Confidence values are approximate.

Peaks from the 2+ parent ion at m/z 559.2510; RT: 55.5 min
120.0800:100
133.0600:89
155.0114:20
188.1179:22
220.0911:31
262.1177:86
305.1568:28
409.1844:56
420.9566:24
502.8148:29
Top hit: FNFIFNDSN
Conf.: 0.99
Modified residues: none; Elemental formula: C52H68N12O16; Calculated monoisotopic mass: 1116.4876 Da; Mass error: -0.2 ppm; Explained intensity: 75%; Backbone bonds with an ion: 4 of 8; Source protein: Cleavage and polyadenylation specificity factor subunit 5 (cfim-1, Q93716); Location: 219-227; Protein's organism: Caenorhabditis elegans; Order taken from the database: F1-N2, I4-D7
Ion assignments: 133.0600 [y_1]; 220.0911 [y_2]; 262.1177 [b_2]; 409.1844 [b_3]; 120.0800 [imm F]

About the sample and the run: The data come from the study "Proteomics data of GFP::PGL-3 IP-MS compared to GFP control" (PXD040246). Sample: Caenorhabditis elegans. Experimental condition: material: embryos; treatment: heat stress (26 °C); extract: GFP-Trap immunoprecipitation. Proteins were cut into peptides with trypsin. The instrument in this experiment was Orbitrap Exploris 480; ions were fragmented by HCD.